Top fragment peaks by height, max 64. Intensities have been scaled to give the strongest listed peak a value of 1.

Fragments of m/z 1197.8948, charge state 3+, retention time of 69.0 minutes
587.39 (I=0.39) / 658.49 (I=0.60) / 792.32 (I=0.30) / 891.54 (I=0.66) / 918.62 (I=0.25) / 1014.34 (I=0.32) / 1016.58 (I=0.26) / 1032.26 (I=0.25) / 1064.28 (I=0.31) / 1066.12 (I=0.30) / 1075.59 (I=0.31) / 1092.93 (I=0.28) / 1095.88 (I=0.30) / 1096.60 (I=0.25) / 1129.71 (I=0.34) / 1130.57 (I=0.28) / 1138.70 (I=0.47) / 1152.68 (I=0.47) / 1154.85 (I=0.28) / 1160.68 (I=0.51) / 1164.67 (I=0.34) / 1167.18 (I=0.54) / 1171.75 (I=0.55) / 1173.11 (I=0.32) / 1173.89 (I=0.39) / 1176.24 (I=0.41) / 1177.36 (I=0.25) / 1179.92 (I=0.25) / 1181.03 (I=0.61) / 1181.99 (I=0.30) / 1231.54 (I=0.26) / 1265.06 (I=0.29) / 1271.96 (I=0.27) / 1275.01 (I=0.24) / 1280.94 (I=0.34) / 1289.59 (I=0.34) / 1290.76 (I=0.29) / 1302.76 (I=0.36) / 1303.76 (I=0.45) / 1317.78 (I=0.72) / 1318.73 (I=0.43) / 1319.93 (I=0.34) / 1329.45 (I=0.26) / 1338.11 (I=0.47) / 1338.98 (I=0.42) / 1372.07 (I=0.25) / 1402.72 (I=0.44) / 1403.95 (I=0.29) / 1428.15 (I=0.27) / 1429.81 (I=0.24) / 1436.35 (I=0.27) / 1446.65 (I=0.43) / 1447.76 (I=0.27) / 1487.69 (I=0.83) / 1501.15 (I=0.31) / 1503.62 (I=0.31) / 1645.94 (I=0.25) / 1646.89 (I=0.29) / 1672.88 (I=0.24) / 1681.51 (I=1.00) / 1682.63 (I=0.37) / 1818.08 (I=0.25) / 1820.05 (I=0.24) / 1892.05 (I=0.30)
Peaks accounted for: y5 at 587.39; y6 +A at 658.49; y20++ at 1095.88; y21++ +L at 1152.68; y23++ +QQ at 1280.94; y24++ +N at 1338.11; b8 at 918.62; b10 +NQ at 1160.68; b18++ at 1016.58; b21++ +LES at 1181.03; b27++ at 1503.62; y13-H2O at 1429.81; b19-H2O++ at 1064.28; y11 or b22++ at 1231.54
Hits:
1) M(ox)SDLLQDVNQQLDQTANTLESTDQ(deam)DIANQIRG [0.45]
2) M(ox)SDLLQDVNQQLDQ(deam)TANTLESTDQDIANQIRG [0.10]
3) M(ox)SDLLQDVNQQLDQTAN(deam)TLESTDQDIANQIRG [0.10]
4) none of these [0.35]

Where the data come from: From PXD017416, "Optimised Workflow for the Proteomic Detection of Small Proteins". The sample derives from Bacillus subtilis subsp. subtilis str. 168. Sample conditions: strain: 168 trp+; material: cells (intracellular proteins); extract: Lys-C digest; method: LTQ Orbitrap Elite, CID. Peptide fragmentation: CID. Fragment tolerance: 0.5 m/z.